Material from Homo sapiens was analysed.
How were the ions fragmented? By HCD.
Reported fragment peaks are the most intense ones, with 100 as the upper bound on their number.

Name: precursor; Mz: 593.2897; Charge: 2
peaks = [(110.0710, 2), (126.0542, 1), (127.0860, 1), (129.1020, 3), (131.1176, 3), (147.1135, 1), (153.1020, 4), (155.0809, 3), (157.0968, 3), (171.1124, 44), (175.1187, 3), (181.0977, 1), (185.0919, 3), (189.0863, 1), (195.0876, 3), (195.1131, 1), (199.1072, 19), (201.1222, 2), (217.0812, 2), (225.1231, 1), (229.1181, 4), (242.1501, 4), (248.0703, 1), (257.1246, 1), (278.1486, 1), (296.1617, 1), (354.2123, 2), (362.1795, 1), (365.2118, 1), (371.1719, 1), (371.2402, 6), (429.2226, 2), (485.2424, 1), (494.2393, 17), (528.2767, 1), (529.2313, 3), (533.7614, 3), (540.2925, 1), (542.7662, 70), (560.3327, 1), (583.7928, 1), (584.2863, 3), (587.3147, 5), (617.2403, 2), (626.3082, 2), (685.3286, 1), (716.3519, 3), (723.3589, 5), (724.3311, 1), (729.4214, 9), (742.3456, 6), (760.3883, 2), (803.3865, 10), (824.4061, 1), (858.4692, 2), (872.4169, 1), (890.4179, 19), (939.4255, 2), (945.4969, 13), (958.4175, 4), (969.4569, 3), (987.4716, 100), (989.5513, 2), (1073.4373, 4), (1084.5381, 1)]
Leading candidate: TPPSSESEPVR (99%)
Modified residues: none; Formula: C49H80N14O20; Calculated monoisotopic mass: 1184.5673 Da; Backbone bonds with an ion: 8 of 10; Taxon: Homo sapiens
Matched peaks: 987.4716 (y9) | 542.7662 (y10++) | 171.1124 (a2) | 199.1072 (b2) | 890.4179 (y8) | 494.2393 (y9++) | 803.3865 (y7) | 371.2402 (y3) | 587.3147 (y5) | 533.7614 (y10-H2O++) | 584.2863 (prec-H2O++) | 716.3519 (y6) | 969.4569 (y9-H2O) | 175.1187 (y1) | 185.0919 (internal PS) | 157.0968 (internal PS-CO) | 217.0812 (internal SE) | 354.2123 (y3-NH3) | 617.2403 (internal PSSESE) | 278.1486 (b3-H2O) | 181.0977 (b2-H2O) | 189.0863 (internal SE-CO) | 296.1617 (b3) | 872.4169 (y8-H2O) | 195.1131 (internal PP)